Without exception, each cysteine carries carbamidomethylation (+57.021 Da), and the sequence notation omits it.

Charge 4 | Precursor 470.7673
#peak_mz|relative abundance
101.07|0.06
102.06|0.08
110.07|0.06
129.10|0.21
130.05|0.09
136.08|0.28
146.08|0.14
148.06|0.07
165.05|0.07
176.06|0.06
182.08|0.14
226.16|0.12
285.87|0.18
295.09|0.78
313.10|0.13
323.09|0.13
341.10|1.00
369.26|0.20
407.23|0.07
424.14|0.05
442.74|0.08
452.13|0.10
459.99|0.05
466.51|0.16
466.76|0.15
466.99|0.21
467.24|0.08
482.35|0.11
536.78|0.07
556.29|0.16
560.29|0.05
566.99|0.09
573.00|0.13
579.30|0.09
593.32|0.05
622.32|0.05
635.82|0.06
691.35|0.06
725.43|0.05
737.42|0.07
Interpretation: RLVIQDKNKYNTPKY, 99%
Modifications: none; Chemical formula: C85H138N24O24; Calculated monoisotopic mass: 1879.0316 Da; Matched intensity: 27%; Bonds covered: 7 of 14; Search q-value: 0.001; From protein: Large ribosomal subunit protein uL18 (RPL5, P46777); Position in protein: 35-49; Neutral mass: 1879.040 Da; Residues whose order the peaks leave open: R1-V3, K7-Y10, N11-T12, P13-K14
Interpreted peaks:
| m/z | ion |
|---|---|
| 101.07 | imm Q |
| 136.08 | imm Y |
| 182.08 | y_1 |
| 369.26 | b_3 |
| 407.23 | y_3 |
| 466.51 | parent-17^4+ |
| 466.76 | parent-17^4+ isotope |
| 482.35 | b_4 |
| 566.99 | b_14^3+ |
| 622.32 | y_5 |
| 635.82 | y_10^2+ |
| 691.35 | y_11-17^2+ |
| 725.43 | b_6 |
| 737.42 | b_12^2+ |

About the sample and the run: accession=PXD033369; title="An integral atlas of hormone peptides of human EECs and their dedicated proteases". The sample was obtained from Homo sapiens. Experimental condition: genotype: CPE knockout. The spectra come from peptides that were not subjected to protease digestion. MS/MS acquired on Orbitrap Exploris 480.